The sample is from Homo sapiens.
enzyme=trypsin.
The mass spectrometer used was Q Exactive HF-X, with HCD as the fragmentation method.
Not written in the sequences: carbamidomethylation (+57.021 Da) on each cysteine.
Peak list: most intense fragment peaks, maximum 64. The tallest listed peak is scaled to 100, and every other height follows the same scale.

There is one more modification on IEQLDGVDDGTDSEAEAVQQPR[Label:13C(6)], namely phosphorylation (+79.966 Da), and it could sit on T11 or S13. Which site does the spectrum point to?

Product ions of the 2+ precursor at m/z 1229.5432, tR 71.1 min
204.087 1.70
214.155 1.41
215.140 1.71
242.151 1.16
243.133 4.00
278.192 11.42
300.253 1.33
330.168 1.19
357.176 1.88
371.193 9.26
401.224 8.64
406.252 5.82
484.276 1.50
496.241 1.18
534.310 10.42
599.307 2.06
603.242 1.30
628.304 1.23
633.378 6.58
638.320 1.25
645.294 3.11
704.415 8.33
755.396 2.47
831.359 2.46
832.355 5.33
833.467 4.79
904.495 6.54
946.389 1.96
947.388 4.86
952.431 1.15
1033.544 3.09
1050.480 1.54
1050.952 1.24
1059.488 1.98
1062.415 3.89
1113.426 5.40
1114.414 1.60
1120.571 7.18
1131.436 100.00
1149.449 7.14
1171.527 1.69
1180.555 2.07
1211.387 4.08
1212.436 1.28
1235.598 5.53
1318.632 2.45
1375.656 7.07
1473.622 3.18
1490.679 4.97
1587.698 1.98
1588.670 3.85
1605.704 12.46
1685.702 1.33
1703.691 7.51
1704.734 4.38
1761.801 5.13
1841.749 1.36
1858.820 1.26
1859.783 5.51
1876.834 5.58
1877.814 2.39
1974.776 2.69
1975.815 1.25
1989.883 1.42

With the modification at T11, the peptide reads IEQLDGVDDGT[Phospho]DSEAEAVQQPR[Label:13C(6)]. Judged by y(10) at 1120.571 and y(11) at 1235.598, the fit is to T11 and not to S13.

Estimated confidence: 99%
Peak identities: 214.155 [int. QL-CO], 215.140 [a(2)], 242.151 [int. QL], 243.133 [b(2)], 278.192 [y(2)], 357.176 [int. QLD], 371.193 [b(3)], 406.252 [y(3)], 484.276 [b(4)], 534.310 [y(4)], 599.307 [b(5)], 633.378 [y(5)], 638.320 [b(6)-H2O], 704.415 [y(6)], 755.396 [b(7)], 833.467 [y(7)], 904.495 [y(8)], 1033.544 [y(9)], 1059.488 [y(20)-H3PO4 2+], 1120.571 [y(10)], 1180.555 [p-H3PO4 2+], 1235.598 [y(11)], 1318.632 [y(12)-H3PO4], 1375.656 [y(13)-H3PO4], 1473.622 [y(13)], 1490.679 [y(14)-H3PO4], 1588.670 [y(14)], 1605.704 [y(15)-H3PO4], 1703.691 [y(15)], 1761.801 [y(17)-H3PO4], 1841.749 [y(17)-H2O], 1859.783 [y(17)], 1876.834 [y(18)-H3PO4]